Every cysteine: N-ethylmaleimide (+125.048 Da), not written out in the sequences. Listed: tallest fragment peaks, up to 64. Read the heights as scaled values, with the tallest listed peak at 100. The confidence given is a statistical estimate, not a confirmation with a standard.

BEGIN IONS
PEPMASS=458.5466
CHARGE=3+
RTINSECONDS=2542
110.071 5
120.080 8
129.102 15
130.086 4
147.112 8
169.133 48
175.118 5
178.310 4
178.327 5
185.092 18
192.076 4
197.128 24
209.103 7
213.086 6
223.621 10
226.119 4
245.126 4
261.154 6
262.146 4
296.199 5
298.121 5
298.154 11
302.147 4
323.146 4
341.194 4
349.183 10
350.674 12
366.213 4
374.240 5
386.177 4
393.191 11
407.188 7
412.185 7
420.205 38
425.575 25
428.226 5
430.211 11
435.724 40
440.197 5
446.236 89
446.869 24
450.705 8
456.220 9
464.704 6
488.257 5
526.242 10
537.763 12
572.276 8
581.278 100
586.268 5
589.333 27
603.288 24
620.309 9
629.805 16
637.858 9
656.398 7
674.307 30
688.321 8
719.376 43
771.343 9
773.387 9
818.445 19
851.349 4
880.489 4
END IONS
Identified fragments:
mz,ion
175.12,y_1
349.18,y_3
446.24,y_4
223.62,y_4^2
771.34,y_6
386.18,y_6^2
537.76,y_8^2
581.28,y_9^2
629.81,y_10^2
420.21,y_10^3
213.09,b_2
456.22,b_4
603.29,b_5
302.15,b_5^2
350.67,b_6^2
464.70,b_7^2
245.13,y_2-NH3
428.23,y_4-H2O
450.71,y_7-H2O^2
572.28,y_9-H2O^2
586.27,b_5-NH3
185.09,a_2
341.19,internal PSR
120.08,imm. F
Possible sequences:
1. DPSRFPCPSSR (confidence 99%)
Error: -1.0 ppm
Intensity explained: 46%
Cleavages seen: 9 of 10

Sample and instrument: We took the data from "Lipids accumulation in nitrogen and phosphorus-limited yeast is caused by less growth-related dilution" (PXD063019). Organisms in this study: Yarrowia lipolytica and Rhodotorula toruloides. Sample details: strain: IFO0880; material: cells; method: label-free data-dependent acquisition, Orbitrap Fusion Lumos. Enzyme: trypsin. For these spectra the fragmentation method was HCD.